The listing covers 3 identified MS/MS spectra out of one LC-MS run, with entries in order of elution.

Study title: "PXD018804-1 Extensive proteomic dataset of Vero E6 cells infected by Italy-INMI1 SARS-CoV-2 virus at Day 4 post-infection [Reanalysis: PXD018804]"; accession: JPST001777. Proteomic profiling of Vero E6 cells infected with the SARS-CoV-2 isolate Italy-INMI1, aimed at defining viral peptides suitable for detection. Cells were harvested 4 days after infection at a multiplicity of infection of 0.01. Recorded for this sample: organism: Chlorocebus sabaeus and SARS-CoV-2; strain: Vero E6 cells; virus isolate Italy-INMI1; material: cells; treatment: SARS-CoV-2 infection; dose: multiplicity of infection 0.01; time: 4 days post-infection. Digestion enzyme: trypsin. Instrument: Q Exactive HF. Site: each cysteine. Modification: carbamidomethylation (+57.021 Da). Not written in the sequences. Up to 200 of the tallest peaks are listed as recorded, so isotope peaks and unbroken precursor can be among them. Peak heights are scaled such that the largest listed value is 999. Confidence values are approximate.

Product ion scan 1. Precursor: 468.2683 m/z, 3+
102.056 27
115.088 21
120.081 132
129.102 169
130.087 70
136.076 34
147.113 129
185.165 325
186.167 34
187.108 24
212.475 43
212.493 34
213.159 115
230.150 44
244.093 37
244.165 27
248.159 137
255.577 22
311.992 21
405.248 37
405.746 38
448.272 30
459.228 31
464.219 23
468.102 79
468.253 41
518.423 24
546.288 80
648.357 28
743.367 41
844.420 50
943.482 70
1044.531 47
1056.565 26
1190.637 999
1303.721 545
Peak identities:
* 147.113 = y(1)
* 248.159 = y(2)
* 448.272 = y(4)
* 648.357 = y(6)
* 546.288 = y(10)^2+
* 1190.637 = y(11)
* 1303.721 = y(12)
* 213.159 = b(2)
* 1056.565 = b(10)
* 129.102 = y(1)-H2O
* 130.087 = y(1)-NH3
* 230.150 = y(2)-H2O
* 185.165 = a(2)
* 102.056 = Imm-E
* 186.167 = a(2) iso1
Sequence: VLVERSAAETVTK
Certainty: 0.99
Modified residues: none
Formula: C60H107N17O21
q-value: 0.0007

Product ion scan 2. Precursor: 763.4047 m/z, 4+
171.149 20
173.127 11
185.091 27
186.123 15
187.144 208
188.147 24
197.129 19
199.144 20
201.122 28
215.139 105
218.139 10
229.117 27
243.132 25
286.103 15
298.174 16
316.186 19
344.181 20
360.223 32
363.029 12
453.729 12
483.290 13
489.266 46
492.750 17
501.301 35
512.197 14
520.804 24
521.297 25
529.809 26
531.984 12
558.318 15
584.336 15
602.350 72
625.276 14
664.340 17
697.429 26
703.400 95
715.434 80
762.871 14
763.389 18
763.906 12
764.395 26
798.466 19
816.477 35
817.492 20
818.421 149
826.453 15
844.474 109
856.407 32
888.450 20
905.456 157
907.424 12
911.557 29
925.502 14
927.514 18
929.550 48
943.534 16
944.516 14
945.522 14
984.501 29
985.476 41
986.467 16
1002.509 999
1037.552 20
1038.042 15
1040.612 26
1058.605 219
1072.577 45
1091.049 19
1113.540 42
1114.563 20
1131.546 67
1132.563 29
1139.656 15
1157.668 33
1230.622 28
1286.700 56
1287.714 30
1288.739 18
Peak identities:
* 360.223 = y(3)
* 489.266 = y(4)
* 602.350 = y(5)
* 703.400 = y(6)
* 818.421 = y(7)
* 905.456 = y(8)
* 1002.509 = y(9)
* 1131.546 = y(10)
* 1230.622 = y(11)
* 1037.552 = y(19)^2+
* 584.336 = y(5)-H2O
* 984.501 = y(9)-H2O
* 985.476 = y(9)-NH3
* 492.750 = y(9)-H2O^2+
* 1113.540 = y(10)-H2O
* 185.091 = internal PS
* 186.123 = internal GK
* 187.144 = internal TL-CO
* 197.129 = internal TL-H2O
* 201.122 = internal EV-CO
* 215.139 = internal TL
* 229.117 = internal EV
* 243.132 = internal LE
* 298.174 = internal TLT-H2O
* 316.186 = internal TLT
* 344.181 = internal TLE
* 188.147 = internal TL-CO iso1
Sequence: (ac)-MQFSVKTLTGKTITLEVEPSDTIENVK
Certainty: 0.90
Modified residues: acetylation on the N-terminus
Formula: C134H224N32O46S
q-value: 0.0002

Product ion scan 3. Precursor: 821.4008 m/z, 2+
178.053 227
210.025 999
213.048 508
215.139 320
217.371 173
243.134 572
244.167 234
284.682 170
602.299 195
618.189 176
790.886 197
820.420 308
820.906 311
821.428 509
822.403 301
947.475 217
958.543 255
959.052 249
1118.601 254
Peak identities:
* 244.167 = y(2)
* 947.475 = y(8)
* 243.134 = b(2)
* 215.139 = a(2)
Sequence: ELEHWDEMLSKPK
Certainty: 0.90
Modified residues: none
Formula: C73H112N18O23S
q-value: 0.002